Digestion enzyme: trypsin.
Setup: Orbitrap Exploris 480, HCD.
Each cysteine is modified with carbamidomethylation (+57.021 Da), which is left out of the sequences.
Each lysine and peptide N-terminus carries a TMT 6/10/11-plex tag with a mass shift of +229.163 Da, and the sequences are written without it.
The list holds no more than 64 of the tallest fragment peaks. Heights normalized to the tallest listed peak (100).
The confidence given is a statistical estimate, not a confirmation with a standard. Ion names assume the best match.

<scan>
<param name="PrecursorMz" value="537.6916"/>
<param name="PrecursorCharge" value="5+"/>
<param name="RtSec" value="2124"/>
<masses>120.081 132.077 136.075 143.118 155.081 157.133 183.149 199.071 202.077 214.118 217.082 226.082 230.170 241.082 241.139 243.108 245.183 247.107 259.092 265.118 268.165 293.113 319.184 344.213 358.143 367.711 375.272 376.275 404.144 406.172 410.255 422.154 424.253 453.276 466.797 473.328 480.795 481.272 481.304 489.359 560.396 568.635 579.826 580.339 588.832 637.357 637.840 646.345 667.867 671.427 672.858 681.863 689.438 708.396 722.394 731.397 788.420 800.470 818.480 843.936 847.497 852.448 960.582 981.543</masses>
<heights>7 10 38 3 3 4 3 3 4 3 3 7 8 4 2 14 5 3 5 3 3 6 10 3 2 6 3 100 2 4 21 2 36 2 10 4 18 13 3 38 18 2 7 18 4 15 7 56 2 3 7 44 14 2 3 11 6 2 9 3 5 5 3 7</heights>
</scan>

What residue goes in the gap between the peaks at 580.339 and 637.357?
The spacing of 57.018 matches glycine (G), whose residue mass is 57.021.

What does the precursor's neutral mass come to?
The m/z less the proton mass (1.00728), all multiplied by 5, is 2683.422 Da.

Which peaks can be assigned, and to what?
136.075 -> imm Y | 155.081 -> internal GP | 199.071 -> internal DT-H2O | 214.118 -> internal VN | 217.082 -> internal DT | 230.170 -> cleaved tag | 241.082 -> internal EE-H2O | 241.139 -> b2++ | 243.108 -> internal NQ | 245.183 -> y2++ | 259.092 -> internal EE | 265.118 -> internal YE-CO | 268.165 -> internal GPL | 293.113 -> internal YE | 319.184 -> b4++ | 344.213 -> b1 | 367.711 -> b5++ | 376.275 -> y1 | 404.144 -> internal YEE-H2O | 406.172 -> internal NQY | 422.154 -> internal YEE | 424.253 -> b6++ | 453.276 -> a2 | 480.795 -> b7++ | 481.272 -> b2 | 489.359 -> y2 | 560.396 -> y3 | 579.826 -> b9-H2O++ | 580.339 -> b3 | 588.832 -> b9++ | 637.357 -> b4 | 646.345 -> b10++ | 671.427 -> y4-H2O | 672.858 -> b11-H2O++ | 681.863 -> b11++ | 689.438 -> y4 | 722.394 -> b12-H2O++ | 731.397 -> b12++ | 788.420 -> b13++ | 800.470 -> y5-H2O | 818.480 -> y5 | 843.936 -> b14-NH3++ | 847.497 -> b6 | 852.448 -> b14++ | 960.582 -> b7 | 981.543 -> y6

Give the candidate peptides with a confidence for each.
NHVGPLIDTDAVNQYEEAIK
Confidence in the match: confident, 99%